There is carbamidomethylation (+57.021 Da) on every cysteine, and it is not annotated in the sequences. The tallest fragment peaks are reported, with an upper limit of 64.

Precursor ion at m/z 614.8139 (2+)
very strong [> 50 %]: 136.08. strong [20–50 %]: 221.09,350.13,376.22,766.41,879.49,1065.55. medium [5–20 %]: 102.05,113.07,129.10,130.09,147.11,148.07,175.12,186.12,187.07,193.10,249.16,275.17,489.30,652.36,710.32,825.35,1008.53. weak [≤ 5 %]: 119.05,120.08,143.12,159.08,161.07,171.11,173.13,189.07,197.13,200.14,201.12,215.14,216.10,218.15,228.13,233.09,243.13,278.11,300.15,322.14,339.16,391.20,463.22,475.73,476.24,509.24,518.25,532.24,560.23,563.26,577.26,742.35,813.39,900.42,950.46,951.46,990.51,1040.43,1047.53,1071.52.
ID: YGELNYITGAK
Probability: 99%
Calculated mass: 1227.6136 Da | Matched intensity: 78%
Fragment ions: imm. E (102.05); y1-H2O (129.10); y1-NH3 (130.09); imm. Y (136.08); y1 (147.11); int. TG (159.08); int. GE (187.07); a2 (193.10); int. IT-H2O (197.13); y2-H2O (200.14); y2-NH3 (201.12); int. IT (215.14); y2 (218.15); b2 (221.09); int. LN (228.13); int. EL (243.13); y3 (275.17); int. NY (278.11); int. GEL (300.15); a3 (322.14); b3 (350.13); y4 (376.22); int. LNY (391.20); b4 (463.22); y5 (489.30); b5-NH3 (560.23); b5 (577.26); y6 (652.36); y7 (766.41); y8 (879.49); y9 (1008.53); y10 (1065.55)

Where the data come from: The sample material stems from Marchantia polymorpha. Sample details: run type: fraction series; material: thallus with rhizoids; pooled conditions: Tak-1, Tak-2, Mpfer-1, Mpmri-1; extract: strong cation exchange fractionation; fraction: SCX fraction 6. Proteins were proteolysed with trypsin. The measurements used Q Exactive Plus as the mass spectrometer and HCD for fragmentation.